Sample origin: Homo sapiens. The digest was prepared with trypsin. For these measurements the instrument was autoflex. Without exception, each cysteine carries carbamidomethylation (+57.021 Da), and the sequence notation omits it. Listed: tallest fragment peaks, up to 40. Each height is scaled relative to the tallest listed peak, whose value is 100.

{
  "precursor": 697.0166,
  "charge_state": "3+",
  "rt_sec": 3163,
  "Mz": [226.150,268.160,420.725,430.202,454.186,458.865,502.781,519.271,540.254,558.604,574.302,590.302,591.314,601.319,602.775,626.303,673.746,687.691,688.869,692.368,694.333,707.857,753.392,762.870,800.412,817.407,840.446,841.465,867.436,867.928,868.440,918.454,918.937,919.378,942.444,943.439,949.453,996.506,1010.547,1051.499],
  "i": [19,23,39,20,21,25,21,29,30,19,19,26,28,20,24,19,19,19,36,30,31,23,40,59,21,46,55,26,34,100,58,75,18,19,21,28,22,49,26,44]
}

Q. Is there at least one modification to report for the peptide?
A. No, none to report.

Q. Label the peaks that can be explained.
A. 519.271 (y4) | 590.302 (y5) | 840.446 (y7) | 420.725 (y7++) | 1010.547 (y9) | 574.302 (y10++) | 817.407 (y14++) | 867.928 (y15++) | 918.454 (y16++) | 996.506 (y18++) | 942.444 (b9) | 540.254 (b10++)

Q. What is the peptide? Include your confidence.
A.
1) PGVTTEEIDHAVHLACIAR (prob. 99%)

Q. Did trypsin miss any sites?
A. None.